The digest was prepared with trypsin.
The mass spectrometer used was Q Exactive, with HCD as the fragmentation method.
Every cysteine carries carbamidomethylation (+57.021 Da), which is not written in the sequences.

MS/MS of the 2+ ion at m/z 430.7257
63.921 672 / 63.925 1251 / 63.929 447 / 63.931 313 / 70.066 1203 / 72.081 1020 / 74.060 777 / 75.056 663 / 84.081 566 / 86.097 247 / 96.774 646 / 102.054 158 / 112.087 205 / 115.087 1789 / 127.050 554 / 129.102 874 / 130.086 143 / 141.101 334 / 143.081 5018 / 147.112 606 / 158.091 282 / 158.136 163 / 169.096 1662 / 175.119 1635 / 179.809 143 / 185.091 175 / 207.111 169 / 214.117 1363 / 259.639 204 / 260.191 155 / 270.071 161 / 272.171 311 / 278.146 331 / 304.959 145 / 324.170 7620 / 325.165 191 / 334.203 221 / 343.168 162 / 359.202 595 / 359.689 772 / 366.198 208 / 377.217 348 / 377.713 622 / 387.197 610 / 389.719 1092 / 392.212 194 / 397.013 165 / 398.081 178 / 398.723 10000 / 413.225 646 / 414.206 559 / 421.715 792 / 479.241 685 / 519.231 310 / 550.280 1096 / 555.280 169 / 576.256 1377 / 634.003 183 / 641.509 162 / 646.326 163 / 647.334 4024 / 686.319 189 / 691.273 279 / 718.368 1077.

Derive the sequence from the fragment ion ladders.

With m/z 430.7257 and charge 2+, the precursor has a neutral mass of 859.437 Da.

y ions, from the C-terminus, starting at water plus a proton (19.018):
y1 147.112: +128.094 = K
y(n) 392.212: +245.100 = a mass that would fit M + N
y(n) 479.241: +87.029 = S
y(n) 550.280: +71.039 = A
y(n) 647.334: +97.054 = P
y(n) 718.368: +71.034 = A
Step from the final y ion to the whole peptide (MH+): 142.08 = a gap consistent with A + A

b series, read from the N-terminus, starting from a proton (1.007):
b2 143.081: +142.074 = a gap consistent with A + A
b3 214.117: +71.036 = A

These singly charged ions give only part of the sequence: [142.074 Da]APAS[245.100 Da]K.

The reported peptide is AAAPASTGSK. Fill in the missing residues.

AA accounts for the 142.074 gap (calc. 142.074).
TGS accounts for the 245.100 gap (calc. 245.101).
Calculated mass 859.440 Da; observed 859.437 Da.

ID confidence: 99%
Interpreted peaks: P immonium at 70.07; T immonium at 74.06; K-NH3 immonium at 84.08; a2 at 115.09; y1-H2O at 129.10; y1-NH3 at 130.09; int. AP-CO at 141.10; b2 at 143.08; y1 at 147.11; int. AP at 169.10; b3 at 214.12; y7++ at 324.17; y8++ at 359.69; y4 at 392.21; precursor-H2O++ at 421.72; y5 at 479.24; y6 at 550.28; y7 at 647.33; y8 at 718.37